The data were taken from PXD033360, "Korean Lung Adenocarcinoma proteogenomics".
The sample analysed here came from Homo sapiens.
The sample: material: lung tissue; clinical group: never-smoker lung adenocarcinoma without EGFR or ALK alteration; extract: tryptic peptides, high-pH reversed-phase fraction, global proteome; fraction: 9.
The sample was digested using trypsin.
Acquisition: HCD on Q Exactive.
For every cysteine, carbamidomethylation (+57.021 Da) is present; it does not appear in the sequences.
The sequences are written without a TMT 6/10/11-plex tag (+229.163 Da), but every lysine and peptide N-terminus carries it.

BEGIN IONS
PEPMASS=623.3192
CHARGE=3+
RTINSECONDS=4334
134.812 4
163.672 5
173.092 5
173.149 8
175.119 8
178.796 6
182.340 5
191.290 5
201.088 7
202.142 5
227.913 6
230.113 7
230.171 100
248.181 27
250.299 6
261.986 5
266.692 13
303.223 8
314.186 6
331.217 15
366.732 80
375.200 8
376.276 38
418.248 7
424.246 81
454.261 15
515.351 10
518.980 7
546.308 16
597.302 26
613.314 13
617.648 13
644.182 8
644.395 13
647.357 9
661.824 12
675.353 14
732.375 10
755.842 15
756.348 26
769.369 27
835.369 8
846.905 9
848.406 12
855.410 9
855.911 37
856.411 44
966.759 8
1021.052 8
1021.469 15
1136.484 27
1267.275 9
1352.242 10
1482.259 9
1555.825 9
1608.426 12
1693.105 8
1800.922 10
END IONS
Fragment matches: 230.171 [whole tag]; 424.246 [y5^2]; 366.732 [y4^2]; 376.276 [y1]; 769.369 [y12^2]; 1136.484 [b9]; 597.302 [y9^2]; 546.308 [b3]; 1021.469 [b8]; 331.217 [b1]; 675.353 [b4]; 266.692 [y2^2]; 617.648 [parent-NH3^3]; 644.395 [y3-NH3]; 661.824 [y10^2]; 732.375 [b5]; 515.351 [y2-NH3]; 647.357 [a4]; 303.223 [a1]; 201.088 [internal-AE]; 418.248 [b2]; 173.092 [internal-AE-CO]
ID: TSQEGSSDDAERK (0.99)
Precursor mass error: +1.8 ppm; Share of listed intensity explained: 58%; Backbone bonds with an ion: 9 of 12; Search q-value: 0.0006; Protein: Transcriptional regulator ATRX (ATRX, P46100); Location: 870-882